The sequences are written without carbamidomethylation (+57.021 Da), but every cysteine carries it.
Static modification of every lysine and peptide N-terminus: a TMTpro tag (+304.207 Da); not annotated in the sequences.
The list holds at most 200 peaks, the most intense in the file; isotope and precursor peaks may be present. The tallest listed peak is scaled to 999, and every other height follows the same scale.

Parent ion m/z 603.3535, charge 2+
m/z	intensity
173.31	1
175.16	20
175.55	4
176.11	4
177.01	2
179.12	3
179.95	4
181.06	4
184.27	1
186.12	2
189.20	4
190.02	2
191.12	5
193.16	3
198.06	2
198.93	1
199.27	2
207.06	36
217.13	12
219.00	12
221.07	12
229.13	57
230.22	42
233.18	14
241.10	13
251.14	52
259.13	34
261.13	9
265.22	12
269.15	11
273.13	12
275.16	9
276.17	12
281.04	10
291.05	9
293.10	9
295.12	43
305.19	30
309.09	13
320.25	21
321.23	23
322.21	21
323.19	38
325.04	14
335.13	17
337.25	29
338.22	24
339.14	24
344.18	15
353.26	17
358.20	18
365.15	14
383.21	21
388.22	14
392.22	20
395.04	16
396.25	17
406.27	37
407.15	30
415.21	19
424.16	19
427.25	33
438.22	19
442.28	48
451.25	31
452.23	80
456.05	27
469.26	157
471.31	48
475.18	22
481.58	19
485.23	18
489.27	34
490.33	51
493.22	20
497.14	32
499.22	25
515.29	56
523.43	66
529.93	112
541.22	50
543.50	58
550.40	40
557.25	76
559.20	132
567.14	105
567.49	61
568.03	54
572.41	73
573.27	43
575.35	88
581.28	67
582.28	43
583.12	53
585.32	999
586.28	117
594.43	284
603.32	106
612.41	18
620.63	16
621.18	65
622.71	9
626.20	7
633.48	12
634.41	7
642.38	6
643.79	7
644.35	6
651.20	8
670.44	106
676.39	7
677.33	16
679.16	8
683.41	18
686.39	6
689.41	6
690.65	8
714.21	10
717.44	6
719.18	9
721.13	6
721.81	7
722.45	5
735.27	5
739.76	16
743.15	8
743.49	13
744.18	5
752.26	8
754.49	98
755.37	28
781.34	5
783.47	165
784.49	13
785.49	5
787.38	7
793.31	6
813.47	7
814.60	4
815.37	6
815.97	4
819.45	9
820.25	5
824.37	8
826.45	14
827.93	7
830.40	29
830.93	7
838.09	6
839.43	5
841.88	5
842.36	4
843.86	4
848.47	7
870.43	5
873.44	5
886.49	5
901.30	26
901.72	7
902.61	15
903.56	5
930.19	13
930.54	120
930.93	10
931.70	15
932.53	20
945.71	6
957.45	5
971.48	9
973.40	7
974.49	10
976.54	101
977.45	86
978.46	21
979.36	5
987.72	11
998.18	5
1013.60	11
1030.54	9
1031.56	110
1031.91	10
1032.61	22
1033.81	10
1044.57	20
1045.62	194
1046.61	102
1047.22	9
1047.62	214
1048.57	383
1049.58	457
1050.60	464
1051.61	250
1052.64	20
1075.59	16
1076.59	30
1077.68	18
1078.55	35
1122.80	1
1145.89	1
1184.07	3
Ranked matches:
- FAFLFTR (90%)
Formula: C54[13C]7H89N11[15N]2O12 | Monoisotopic mass: 1204.6929 Da | Explained intensity: 14% | Bonds covered: 6 of 6 | From protein: Enoyl-CoA hydratase (KY5_6121, A0A291QHE2) | Protein positions: 144-150 | Species: Streptomyces formicae | Neutral mass: 1204.692 Da
Annotated peaks:
- y1, 175.16
- y6, 754.49
- b1, 452.23
- b2, 523.43
- b3, 670.44
- b4, 783.47
- b5, 930.54
- b6, 1031.56
- y2-NH3, 259.13
- y3-NH3, 406.27
- p-H2O++, 594.43
- y6 iso1, 755.37
- b4 iso1, 784.49

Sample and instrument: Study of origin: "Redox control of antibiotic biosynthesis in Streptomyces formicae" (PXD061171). Sample organism: Streptomyces formicae. The sample: material: whole-cell biomass; medium: SFM agar; time: 5 days growth. Protease used: trypsin. Mass spectrometer Orbitrap Eclipse, fragmentation CID. The fragment scans are low resolution (about ±0.5 m/z).